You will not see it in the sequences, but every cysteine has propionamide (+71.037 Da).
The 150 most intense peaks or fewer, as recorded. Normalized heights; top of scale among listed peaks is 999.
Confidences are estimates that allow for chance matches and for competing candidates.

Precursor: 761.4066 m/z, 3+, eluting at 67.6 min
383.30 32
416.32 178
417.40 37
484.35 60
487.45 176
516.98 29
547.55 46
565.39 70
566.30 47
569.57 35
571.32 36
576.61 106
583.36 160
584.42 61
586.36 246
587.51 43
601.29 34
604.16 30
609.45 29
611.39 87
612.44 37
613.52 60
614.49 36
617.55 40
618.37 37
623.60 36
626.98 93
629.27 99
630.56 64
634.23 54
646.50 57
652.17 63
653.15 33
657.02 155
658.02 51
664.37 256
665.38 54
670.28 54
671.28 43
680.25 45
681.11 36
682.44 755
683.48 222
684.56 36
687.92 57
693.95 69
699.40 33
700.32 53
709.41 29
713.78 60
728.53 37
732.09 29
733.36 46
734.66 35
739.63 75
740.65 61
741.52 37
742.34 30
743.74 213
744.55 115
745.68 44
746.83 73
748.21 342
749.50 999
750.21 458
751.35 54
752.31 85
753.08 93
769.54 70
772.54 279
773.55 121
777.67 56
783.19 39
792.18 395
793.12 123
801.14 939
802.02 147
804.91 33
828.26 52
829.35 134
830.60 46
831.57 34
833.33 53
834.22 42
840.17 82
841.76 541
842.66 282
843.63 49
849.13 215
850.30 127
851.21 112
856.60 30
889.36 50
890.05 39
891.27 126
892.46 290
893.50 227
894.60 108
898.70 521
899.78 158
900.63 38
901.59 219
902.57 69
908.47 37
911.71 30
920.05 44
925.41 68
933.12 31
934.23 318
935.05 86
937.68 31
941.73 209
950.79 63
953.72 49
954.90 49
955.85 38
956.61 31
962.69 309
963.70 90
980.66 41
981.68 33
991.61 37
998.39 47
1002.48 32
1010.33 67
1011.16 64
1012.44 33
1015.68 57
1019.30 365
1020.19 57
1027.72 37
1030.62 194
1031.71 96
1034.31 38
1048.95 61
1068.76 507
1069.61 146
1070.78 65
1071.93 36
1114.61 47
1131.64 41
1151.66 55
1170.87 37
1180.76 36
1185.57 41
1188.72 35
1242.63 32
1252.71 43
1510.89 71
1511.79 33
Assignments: 383.30 (b4) | 416.32 (y4) | 417.40 (y4 iso1) | 484.35 (b5) | 487.45 (y5) | 565.39 (b6-H2O) | 576.61 (b12^2) | 583.36 (b6) | 584.42 (b6 iso1) | 586.36 (y6) | 587.51 (y6 iso1) | 626.98 (b13^2) | 664.37 (b7-H2O) | 665.38 (b7-H2O iso1) | 682.44 (b7) | 683.48 (b7 iso1) | 769.54 (b8) | 772.54 (y7) | 773.55 (y7 iso1) | 801.14 (y15^2) | 840.17 (b16-H2O^2) | 849.13 (b16^2) | 898.70 (b17^2) | 901.59 (y8) | 902.57 (y8 iso1) | 934.23 (b18^2) | 941.73 (y18-H2O^2) | 962.69 (b19^2) | 980.66 (b10) | 1019.30 (b20^2) | 1030.62 (y9) | 1031.71 (y9 iso1) | 1068.76 (b21^2) | 1131.64 (y10) | 1151.66 (b12) | 1188.72 (y11) | 1252.71 (b13)
Suggested sequence: APTITVVSPNNGTEEWVAGLVK (prob. 99%)
Modified residues: none
Formula: C102H164N26O33
Precursor mass error: +1.1 ppm
Matched intensity: 43%
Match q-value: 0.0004
Residues the ladder does not order: A1-I4, P9-N10

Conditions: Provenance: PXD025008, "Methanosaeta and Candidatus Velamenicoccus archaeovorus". Sample details: run type: fraction series; organism: Methanosaeta and Candidatus Velamenicoccus archaeovorus (enrichment culture); material: cells; medium: methanogenic medium with limonene as carbon source; fraction: gel slice 01. Digestion of the proteins employed trypsin. Instrument and fragmentation method: LTQ Orbitrap Velos, CID. Fragments were measured at unit resolution, so match them within 0.5 m/z.